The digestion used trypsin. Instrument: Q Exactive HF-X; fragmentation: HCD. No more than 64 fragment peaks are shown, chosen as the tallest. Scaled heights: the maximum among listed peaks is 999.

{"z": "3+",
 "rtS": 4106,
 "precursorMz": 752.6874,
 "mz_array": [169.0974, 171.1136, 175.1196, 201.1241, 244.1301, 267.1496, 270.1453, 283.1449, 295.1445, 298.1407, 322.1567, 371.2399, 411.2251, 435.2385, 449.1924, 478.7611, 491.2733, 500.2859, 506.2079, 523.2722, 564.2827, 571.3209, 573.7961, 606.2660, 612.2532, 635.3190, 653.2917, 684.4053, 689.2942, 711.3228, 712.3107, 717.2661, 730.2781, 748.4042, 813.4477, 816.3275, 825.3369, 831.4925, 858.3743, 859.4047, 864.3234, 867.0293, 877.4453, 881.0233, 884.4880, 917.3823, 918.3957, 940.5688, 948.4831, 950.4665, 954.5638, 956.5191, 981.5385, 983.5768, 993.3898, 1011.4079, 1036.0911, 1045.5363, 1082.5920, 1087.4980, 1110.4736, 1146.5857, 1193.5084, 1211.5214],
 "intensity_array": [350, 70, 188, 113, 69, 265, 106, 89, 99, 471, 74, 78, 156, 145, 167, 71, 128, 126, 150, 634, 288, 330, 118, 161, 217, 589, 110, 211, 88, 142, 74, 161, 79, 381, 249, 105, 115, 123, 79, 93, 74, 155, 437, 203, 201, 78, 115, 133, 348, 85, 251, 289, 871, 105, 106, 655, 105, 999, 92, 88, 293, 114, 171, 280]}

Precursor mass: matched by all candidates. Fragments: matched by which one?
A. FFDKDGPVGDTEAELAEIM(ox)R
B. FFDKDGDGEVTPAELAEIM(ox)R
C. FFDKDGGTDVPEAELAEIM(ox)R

Option: B; peptide: FFDKDGDGEVTPAELAEIM(ox)R.

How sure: confident, 99%
Labelled peaks:
| m/z | ion |
|---|---|
| 169.0974 | int PA |
| 175.1196 | y1 |
| 201.1241 | int VT |
| 244.1301 | int DK |
| 267.1496 | a2 |
| 270.1453 | int TPA |
| 295.1445 | b2 |
| 298.1407 | int PAE |
| 322.1567 | y2 |
| 371.2399 | y3-CH4SO |
| 411.2251 | int PAEL |
| 435.2385 | y3 |
| 491.2733 | y9-CH4SO²⁺ |
| 500.2859 | y4-CH4SO |
| 506.2079 | b9²⁺ |
| 523.2722 | y9²⁺ |
| 564.2827 | y4 |
| 571.3209 | y5-CH4SO |
| 573.7961 | y10²⁺ |
| 606.2660 | b11²⁺ |
| 635.3190 | y5 |
| 653.2917 | b5 |
| 684.4053 | y6-CH4SO |
| 748.4042 | y6 |
| 813.4477 | y7-CH4SO |
| 825.3369 | b7 |
| 877.4453 | y7 |
| 884.4880 | y8-CH4SO |
| 948.4831 | y8 |
| 981.5385 | y9-CH4SO |
| 993.3898 | b9-H2O |
| 1011.4079 | b9 |
| 1045.5363 | y9 |
| 1082.5920 | y10-CH4SO |
| 1110.4736 | b10 |
| 1146.5857 | y10 |
| 1193.5084 | b11-H2O |
| 1211.5214 | b11 |